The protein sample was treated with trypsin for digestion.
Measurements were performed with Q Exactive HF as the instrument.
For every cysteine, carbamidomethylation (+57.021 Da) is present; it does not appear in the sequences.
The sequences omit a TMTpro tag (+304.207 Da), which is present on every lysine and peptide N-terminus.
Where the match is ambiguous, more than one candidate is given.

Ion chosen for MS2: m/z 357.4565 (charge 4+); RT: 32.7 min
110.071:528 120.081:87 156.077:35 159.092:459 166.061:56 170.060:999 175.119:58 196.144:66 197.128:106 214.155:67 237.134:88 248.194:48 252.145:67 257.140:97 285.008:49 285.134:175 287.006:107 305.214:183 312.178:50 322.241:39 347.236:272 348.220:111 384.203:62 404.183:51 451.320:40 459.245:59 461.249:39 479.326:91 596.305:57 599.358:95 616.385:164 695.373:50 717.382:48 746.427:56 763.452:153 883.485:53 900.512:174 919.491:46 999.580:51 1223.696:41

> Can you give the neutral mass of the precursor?
Taking the proton mass 1.00728 off the m/z and then multiplying by 4 gives 1425.797 Da.

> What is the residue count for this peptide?
Its length is 8 residues.

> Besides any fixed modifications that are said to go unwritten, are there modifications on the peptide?
Negative.

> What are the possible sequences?
WQIVHFHR
How sure: firm, 99%

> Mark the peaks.
175.119: y(1)
312.178: y(2)
459.245: y(3)
596.305: y(4)
695.373: y(5)
919.491: y(7)-NH3
384.203: internal VHF
110.071: imm H
120.081: imm F
159.092: imm W
305.214: intact tag

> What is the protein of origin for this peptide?
Calcium/calmodulin-dependent protein kinase type II subunit alpha (Camk2a, P11275), residues 462 to 469.

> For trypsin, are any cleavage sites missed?
No, none.

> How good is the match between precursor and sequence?
We calculate m/z 357.4561, so the error is +1.0 ppm.